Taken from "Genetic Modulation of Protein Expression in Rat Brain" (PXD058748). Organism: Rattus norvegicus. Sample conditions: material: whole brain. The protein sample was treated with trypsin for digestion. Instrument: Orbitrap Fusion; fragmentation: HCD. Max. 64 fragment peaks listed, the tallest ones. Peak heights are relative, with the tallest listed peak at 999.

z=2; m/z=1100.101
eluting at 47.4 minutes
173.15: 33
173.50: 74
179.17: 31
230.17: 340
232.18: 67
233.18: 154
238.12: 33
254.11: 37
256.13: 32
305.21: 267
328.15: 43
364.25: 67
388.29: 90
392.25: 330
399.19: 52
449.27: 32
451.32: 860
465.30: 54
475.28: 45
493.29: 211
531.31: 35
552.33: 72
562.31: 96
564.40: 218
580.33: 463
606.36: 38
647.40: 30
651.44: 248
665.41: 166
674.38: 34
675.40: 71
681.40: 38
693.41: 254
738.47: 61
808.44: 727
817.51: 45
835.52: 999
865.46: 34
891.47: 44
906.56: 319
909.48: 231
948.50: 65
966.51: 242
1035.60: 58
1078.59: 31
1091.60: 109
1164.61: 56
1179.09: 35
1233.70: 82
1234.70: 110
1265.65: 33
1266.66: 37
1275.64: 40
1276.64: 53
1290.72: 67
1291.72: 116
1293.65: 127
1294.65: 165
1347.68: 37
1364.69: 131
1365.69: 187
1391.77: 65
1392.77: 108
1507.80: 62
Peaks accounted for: y1 +K[TMTpro] 451.32 | y2 +L 564.40 | y3 +S 651.44 | y4 +S 738.47 | y5 +P 835.52 | y6 +A 906.56 | y7 +E 1035.60 | y9 +PT 1233.70 | y10 +G 1290.72 | y11 +T 1391.77 | b1 +[TMTpro]-S 392.25 | b2 +T 493.29 | b3 +S 580.33 | b4 +I 693.41 | b5 +D 808.44 | b6 +T 909.48 | b7 +G 966.51 | b9 +PT 1164.61 | b10 +E 1293.65 | b11 +A 1364.69 | y5-H2O 817.51 | b2-H2O 475.28 | b3-H2O 562.31 | b4-H2O 675.40 | b6-H2O 891.47 | b7-H2O 948.50 | b10-H2O 1275.64 | a1 364.25 | a2 465.30 | a3 552.33 | a4 665.41 | a10 1265.65 | precursor-NH3 2+ 1091.60 | internal TGP-H2O 238.12 | internal TGP 256.13 | internal PTE 328.15 | internal PTEA 399.19 | cleaved tag 305.21 | y9 iso1 1234.70 | a10 iso1 1266.66 | b10-H2O iso1 1276.64 | b10 iso1 1294.65 | b11 iso1 1365.69 | y11 iso1 1392.77
Proposed sequence: [TMTpro]-STSIDTGPTEAPSSLK[TMTpro]
Match confidence: 99%
Modifications: a TMTpro tag on the N-terminus and a TMTpro tag on K16
Calculated monoisotopic mass: 2198.1927 Da
Protein: Intersectin-1 (Itsn1, Q9WVE9)
Organism: Rattus norvegicus
Precursor neutral mass: 2198.187 Da
Order not shown by the fragments: P8-T9